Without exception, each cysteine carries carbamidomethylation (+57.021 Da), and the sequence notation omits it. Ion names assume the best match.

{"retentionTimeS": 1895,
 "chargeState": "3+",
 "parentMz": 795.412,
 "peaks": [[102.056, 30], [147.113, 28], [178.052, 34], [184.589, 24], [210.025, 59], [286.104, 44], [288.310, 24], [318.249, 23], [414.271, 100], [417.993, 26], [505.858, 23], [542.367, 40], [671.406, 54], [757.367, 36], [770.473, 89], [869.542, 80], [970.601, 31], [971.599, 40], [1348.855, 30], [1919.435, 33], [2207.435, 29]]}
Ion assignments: y1 at 147.113; y4 at 414.271; y5 at 542.367; y6 at 671.406; y7 at 770.473; y8 at 869.542; y9 at 970.601; b7 at 757.367; b3-H2O at 286.104; imm E at 102.056
Suggested sequence: SSEPVKEPSTDEQTVVEKPAVK
Est. probability: 0.90
Elemental formula: C102H170N26O39; Intensity explained: 61%; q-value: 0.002; Precursor neutral mass: 2383.214 Da

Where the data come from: The digestion used trypsin. Instrument and fragmentation method: Q Exactive, HCD.